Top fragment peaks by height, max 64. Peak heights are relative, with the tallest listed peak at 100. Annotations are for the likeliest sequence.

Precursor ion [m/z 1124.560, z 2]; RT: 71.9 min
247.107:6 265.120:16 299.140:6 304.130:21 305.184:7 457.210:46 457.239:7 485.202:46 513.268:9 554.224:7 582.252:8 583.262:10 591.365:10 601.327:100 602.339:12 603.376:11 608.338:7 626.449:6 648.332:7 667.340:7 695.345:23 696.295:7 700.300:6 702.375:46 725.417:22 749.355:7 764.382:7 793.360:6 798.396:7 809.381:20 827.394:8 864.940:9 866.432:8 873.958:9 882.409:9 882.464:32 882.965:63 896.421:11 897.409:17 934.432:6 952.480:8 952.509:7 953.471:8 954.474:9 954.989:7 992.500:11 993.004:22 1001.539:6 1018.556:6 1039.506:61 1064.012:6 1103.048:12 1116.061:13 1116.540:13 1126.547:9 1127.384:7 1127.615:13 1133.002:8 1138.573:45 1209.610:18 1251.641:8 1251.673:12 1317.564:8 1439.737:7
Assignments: y5 (601.327); y6 (702.375); y8 (952.480); y9 (1039.506); y10 (1138.573); y11 (1251.673); y13 (1439.737); y16^2+ (882.464); y18^2+ (992.500); b2 (265.120); b4 (485.202); b5 (582.252); b6 (695.345); b7 (809.381); b8 (896.421); b11 (1209.610); y16-17^2+ (873.958); y17-18^2+ (954.989); b2-18 (247.107); b3-18 (304.130); a4 (457.210); a6 (667.340); p-17^2+ (1116.061); internal-PLNST (513.268); y16^2+ M+1 (882.965); y18^2+ M+1 (993.004)
Peptide call: YTGYPLNSTLVSSYTPDTIR [secure, 99%]
Theoretical neutral mass: 2247.1059 Da | Share of listed intensity explained: 67% | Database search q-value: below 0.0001

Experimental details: The material is from Adineta vaga. Experimental condition: material: whole animal soluble protein extract. Proteins were cut into peptides with trypsin. The spectra were recorded on timsTOF Pro.